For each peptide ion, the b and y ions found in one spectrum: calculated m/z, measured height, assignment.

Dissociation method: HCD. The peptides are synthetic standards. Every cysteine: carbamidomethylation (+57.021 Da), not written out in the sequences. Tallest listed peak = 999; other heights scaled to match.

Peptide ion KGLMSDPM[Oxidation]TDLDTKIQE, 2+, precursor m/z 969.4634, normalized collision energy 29
-----
148.0604 93 [y1]
276.1190 251 [y2]
299.2078 137 [b3]
389.2031 137 [y3]
517.2980 305 [y4]
618.3457 256 [y5]
632.3073 999 [b6]
831.9075 474 [b15²⁺]
895.9368 322 [b16²⁺]
961.4836 276 [y8]
1306.6195 207 [y11]
1320.5811 162 [b12]
1421.6287 123 [b13]
1421.6465 123 [y12]
-----

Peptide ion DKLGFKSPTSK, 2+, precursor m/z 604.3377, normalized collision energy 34
-----
147.1128 434 [y1]
234.1448 249 [y2]
244.1292 460 [b2]
335.1925 50 [y3]
357.2133 349 [b3]
397.7240 26 [y7²⁺]
414.2347 165 [b4]
432.2453 433 [y4]
482.7767 260 [y9²⁺]
487.7689 38 [b9²⁺]
519.2773 361 [y5]
546.8242 368 [y10²⁺]
561.3031 81 [b5]
647.3723 230 [y6]
689.3981 36 [b6]
776.4301 68 [b7]
794.4407 164 [y7]
851.4622 999 [y8]
964.5462 630 [y9]
974.5306 44 [b9]
1061.5626 50 [b10]
-----

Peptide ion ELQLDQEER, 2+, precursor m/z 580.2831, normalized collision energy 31
-----
175.1190 116 [y1]
243.1339 87 [b2]
281.1350 9 [y4²⁺]
304.1616 189 [y2]
338.6485 26 [y5²⁺]
371.1925 124 [b3]
395.1905 11 [y6²⁺]
433.2041 178 [y3]
459.2198 39 [y7²⁺]
484.2766 11 [b4]
515.7618 12 [y8²⁺]
561.2627 421 [y4]
599.3035 2 [b5]
676.2897 983 [y5]
789.3737 999 [y6]
917.4323 472 [y7]
1030.5164 7 [y8]
-----

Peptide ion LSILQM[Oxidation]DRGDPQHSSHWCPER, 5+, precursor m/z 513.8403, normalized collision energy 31
-----
175.1190 237 [y1]
201.1234 542 [b2]
374.1658 69 [y5²⁺]
401.2143 399 [y3]
442.6952 120 [y6²⁺]
474.2107 538 [y11³⁺]
529.7272 139 [y8²⁺]
561.2449 312 [y4]
583.5939 75 [y14³⁺]
598.2567 426 [y9²⁺]
621.9362 46 [y15³⁺]
670.9480 207 [y16³⁺]
710.8124 999 [y11²⁺]
713.6342 694 [y17³⁺]
747.3243 305 [y5]
751.3289 963 [y18³⁺]
884.3832 100 [y6]
971.4152 170 [y7]
1058.4473 249 [y8]
1195.5061 42 [y9]
-----

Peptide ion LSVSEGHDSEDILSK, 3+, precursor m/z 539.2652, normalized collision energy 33
-----
147.1128 681 [y1]
201.1234 593 [b2]
234.1448 588 [y2]
347.2289 180 [y3]
460.3130 184 [y4]
522.2538 245 [y9²⁺]
550.7646 327 [y10²⁺]
615.2858 105 [y11²⁺]
658.8019 922 [y12²⁺]
704.3825 88 [y6]
708.3361 836 [y13²⁺]
751.8521 999 [y14²⁺]
791.4146 192 [y7]
906.4415 198 [y8]
1269.5593 125 [b12]
-----

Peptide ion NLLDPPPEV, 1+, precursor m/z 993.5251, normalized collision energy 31
-----
228.1343 50 [b2]
341.2183 13 [b3]
344.1816 167 [y3]
441.2344 646 [y4]
456.2453 19 [b4]
538.2871 999 [y5]
553.2980 19 [b5]
650.3508 44 [b6]
653.3141 18 [y6]
-----

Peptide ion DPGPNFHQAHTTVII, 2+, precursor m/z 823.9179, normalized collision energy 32
-----
213.0870 219 [b2]
245.1860 397 [y2]
270.1085 157 [b3]
481.2041 99 [b5]
551.2466 505 [b10²⁺]
601.7705 475 [b11²⁺]
628.2725 213 [b6]
652.2944 999 [b12²⁺]
701.8286 961 [b13²⁺]
758.3706 271 [b14²⁺]
765.3315 142 [b7]
766.4044 491 [y14²⁺]
893.3900 126 [b8]
964.4272 174 [b9]
1019.5632 106 [y9]
1101.4861 172 [b10]
-----

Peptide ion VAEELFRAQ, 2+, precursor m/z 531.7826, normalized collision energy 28
-----
147.0764 50 [y1]
171.1128 797 [b2]
218.1135 47 [y2]
300.1554 191 [b3]
317.6872 61 [y5²⁺]
374.2146 249 [y3]
382.2085 17 [y6²⁺]
429.1980 127 [b4]
446.7298 19 [y7²⁺]
458.7480 10 [b8²⁺]
521.2831 673 [y4]
542.2820 36 [b5]
634.3671 605 [y5]
763.4097 669 [y6]
845.4516 80 [b7]
892.4523 999 [y7]
916.4887 54 [b8]
963.4894 574 [y8]
-----

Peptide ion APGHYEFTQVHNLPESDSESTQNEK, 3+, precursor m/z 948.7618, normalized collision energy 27
-----
169.0972 25 [b2]
363.1775 66 [b4]
390.1983 46 [y3]
526.2408 50 [b5]
634.2964 264 [b11²⁺]
675.7864 142 [y12²⁺]
691.3178 791 [b12²⁺]
747.8599 999 [b13²⁺]
857.8794 187 [y15²⁺]
860.9075 59 [b15²⁺]
904.4235 53 [b16²⁺]
922.4113 124 [y8]
961.9370 53 [b17²⁺]
1069.9744 40 [b19²⁺]
1095.5009 48 [y19²⁺]
1113.4904 50 [b20²⁺]
1124.4702 37 [y10]
1130.5265 145 [b10]
1160.0222 161 [y20²⁺]
1241.5538 233 [y21²⁺]
1338.5941 115 [y23²⁺]
1350.5656 733 [y12]
1463.6497 55 [y13]
1577.6925 103 [y14]
-----

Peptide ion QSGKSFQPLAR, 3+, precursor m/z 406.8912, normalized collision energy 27
-----
175.1190 95 [y1]
216.0979 11 [b2]
228.6501 160 [y4²⁺]
246.1561 89 [y2]
273.1194 6 [b3]
318.1610 18 [b6²⁺]
359.2401 103 [y3]
401.2143 240 [b4]
456.2929 999 [y4]
473.7771 13 [y8²⁺]
502.2878 37 [y9²⁺]
545.8038 77 [y10²⁺]
584.3515 41 [y5]
635.3148 149 [b6]
731.4199 33 [y6]
818.4519 50 [y7]
-----

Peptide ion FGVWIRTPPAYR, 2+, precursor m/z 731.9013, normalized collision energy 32
-----
175.1190 999 [y1]
205.0972 389 [b2]
304.1656 290 [b3]
490.2449 250 [b4]
603.3250 928 [y5]
603.3289 928 [b5]
704.3726 479 [y6]
759.4301 218 [b6]
860.4737 229 [y7]
860.4777 229 [b7]
957.5305 232 [b8]
1125.6204 174 [b10]
1288.6837 158 [b11]
-----